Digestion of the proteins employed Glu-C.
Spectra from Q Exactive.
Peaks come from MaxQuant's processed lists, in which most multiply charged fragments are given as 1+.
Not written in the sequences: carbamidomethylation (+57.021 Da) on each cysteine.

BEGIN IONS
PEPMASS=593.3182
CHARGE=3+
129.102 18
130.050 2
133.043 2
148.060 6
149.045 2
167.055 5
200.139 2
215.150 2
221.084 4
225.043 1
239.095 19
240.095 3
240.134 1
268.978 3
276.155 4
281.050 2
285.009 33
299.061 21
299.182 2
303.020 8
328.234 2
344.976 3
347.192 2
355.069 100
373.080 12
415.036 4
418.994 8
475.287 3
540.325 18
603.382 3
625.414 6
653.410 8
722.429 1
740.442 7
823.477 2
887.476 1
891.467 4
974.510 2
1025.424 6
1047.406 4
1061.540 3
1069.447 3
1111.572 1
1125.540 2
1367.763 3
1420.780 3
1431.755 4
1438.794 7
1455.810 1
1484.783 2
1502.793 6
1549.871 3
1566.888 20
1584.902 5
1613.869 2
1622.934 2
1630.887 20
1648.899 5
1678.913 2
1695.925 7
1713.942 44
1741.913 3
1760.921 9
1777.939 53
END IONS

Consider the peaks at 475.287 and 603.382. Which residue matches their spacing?
The step is 128.095; lysine (K) has residue mass 128.095 and matches it.

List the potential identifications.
{"AARLQISM[Oxidation]CQKKAKE": 0.99}

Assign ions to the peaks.
* 130.05 = y1-H2O
* 133.04 = C(cam) immonium
* 148.06 = y1
* 276.16 = y2
* 299.18 = b3
* 347.19 = y3
* 475.29 = y4
* 540.33 = b5
* 603.38 = y5
* 625.41 = a6
* 653.41 = b6
* 722.43 = b7-H2O
* 740.44 = b7
* 823.48 = b8-CH4SO
* 887.48 = b8
* 891.47 = y7
* 974.51 = y8-CH4SO
* 1061.54 = y9-CH4SO
* 1111.57 = b10-CH4SO
* 1125.54 = y9
* 1367.76 = b12-CH4SO
* 1431.76 = b12
* 1438.79 = b13-CH4SO
* 1484.78 = b13-H2O
* 1502.79 = b13
* 1566.89 = b14-CH4SO
* 1613.87 = b14-NH3
* 1630.89 = b14
* 1777.94 = precursor